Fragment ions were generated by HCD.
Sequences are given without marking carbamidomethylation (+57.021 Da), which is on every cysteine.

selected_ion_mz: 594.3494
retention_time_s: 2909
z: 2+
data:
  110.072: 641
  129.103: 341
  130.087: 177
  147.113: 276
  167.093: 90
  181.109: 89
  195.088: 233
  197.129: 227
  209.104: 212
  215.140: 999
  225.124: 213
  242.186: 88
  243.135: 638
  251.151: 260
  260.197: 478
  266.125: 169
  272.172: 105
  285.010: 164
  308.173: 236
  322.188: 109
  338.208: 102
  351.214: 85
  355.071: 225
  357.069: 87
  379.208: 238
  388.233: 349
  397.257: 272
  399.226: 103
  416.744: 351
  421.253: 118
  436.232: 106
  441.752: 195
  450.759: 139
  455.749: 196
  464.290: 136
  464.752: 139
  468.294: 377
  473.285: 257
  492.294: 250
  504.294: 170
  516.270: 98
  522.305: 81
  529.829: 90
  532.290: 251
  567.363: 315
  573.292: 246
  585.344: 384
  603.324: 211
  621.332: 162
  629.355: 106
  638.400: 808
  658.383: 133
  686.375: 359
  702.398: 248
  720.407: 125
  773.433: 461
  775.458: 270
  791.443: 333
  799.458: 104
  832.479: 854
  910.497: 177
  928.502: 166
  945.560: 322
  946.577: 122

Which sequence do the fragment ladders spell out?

With a charge of 2+, the precursor at m/z 594.3494 amounts to 1186.684 Da as a neutral molecule.

Here is the y series, read from the C-terminus and starting from water plus a proton (19.018):
y1 147.113: +128.095 = K
y2 260.197: +113.084 = L/I
y3 397.257: +137.060 = H
y4 468.294: +71.037 = A
y5 567.363: +99.069 = V
y6 638.400: +71.037 = A
y7 775.458: +137.058 = H
y8 832.479: +57.021 = G
y9 945.560: +113.081 = L/I
Beyond the last y ion, up to the whole peptide (MH+): 242.13 = possibly E + L/I, or K + N

With a proton (1.007) as the starting point, the b ladder from the N-terminus reads:
b2 243.135: +242.128 = possibly E + L/I, or K + N
b ion 621.332: +378.197 = a gap that this step does not resolve
b ion 720.407: +99.075 = V
b ion 791.443: +71.036 = A
b ion 928.502: +137.059 = H
Gap between the last b ion and the whole peptide (MH+, less water): 241.18 = possibly K + L/I

These singly charged ions give only part of the sequence: [gap 242.128]LGHAVAHLK. Leu and Ile weigh the same, so both are written L.

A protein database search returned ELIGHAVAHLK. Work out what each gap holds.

242.128 = EL (calculated 242.127)
Its calculated mass is 1186.682 Da, and the precursor gives 1186.684.

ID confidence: firm, 99%
Peak assignments: 147.113 is y1; 260.197 is y2; 397.257 is y3; 468.294 is y4; 567.363 is y5; 638.400 is y6; 775.458 is y7; 388.233 is y7^2; 832.479 is y8; 416.744 is y8^2; 945.560 is y9; 473.285 is y9^2; 529.829 is y10^2; 243.135 is b2; 621.332 is b6; 720.407 is b7; 791.443 is b8; 928.502 is b9; 464.752 is b9^2; 129.103 is y1-18; 130.087 is y1-17; 242.186 is y2-18; 225.124 is b2-18; 338.208 is b3-18; 532.290 is b5-18; 603.324 is b6-18; 702.398 is b7-18; 773.433 is b8-18; 910.497 is b9-18; 455.749 is b9-18^2; 215.140 is a2; 585.344 is parent-18^2; 167.093 is int. GH-28; 181.109 is int. HA-28; 195.088 is int. GH; 209.104 is int. HA; 251.151 is int. HL; 266.125 is int. GHA; 308.173 is int. IGH; 322.188 is int. AHL; 379.208 is int. IGHA; 110.072 is imm. H